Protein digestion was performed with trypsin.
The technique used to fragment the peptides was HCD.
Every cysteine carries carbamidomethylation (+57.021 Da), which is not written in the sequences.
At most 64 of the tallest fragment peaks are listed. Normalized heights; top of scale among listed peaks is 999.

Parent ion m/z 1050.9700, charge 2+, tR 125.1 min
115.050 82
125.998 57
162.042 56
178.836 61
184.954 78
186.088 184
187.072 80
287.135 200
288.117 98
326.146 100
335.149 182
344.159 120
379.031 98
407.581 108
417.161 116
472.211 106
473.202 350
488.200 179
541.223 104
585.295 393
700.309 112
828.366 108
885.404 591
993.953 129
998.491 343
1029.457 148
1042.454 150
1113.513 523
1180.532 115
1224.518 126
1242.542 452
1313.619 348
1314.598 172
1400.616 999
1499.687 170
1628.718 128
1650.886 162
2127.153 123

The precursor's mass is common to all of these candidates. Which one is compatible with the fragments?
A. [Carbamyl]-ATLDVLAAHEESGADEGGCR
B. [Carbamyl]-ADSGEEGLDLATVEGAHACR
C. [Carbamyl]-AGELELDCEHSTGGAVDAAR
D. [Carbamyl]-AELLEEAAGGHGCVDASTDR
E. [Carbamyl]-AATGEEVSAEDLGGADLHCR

E
The number of matched b and y ions is 3 for A, 3 for B, 2 for C, 2 for D and 18 for E.

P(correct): 99%
Ions assigned:
- 115.050: b1
- 186.088: b2
- 187.072: internal-GE
- 287.135: b3
- 288.117: internal-TGE
- 326.146: b4-H2O
- 335.149: y2
- 344.159: b4
- 417.161: internal-TGEE
- 472.211: y3
- 473.202: b5
- 585.295: y4
- 700.309: y5
- 828.366: y7
- 885.404: y8
- 993.953: y19++
- 998.491: y9
- 1042.454: prec-NH3++
- 1113.513: y10
- 1224.518: y11-H2O
- 1242.542: y11
- 1400.616: y13
- 1499.687: y14
- 1628.718: y15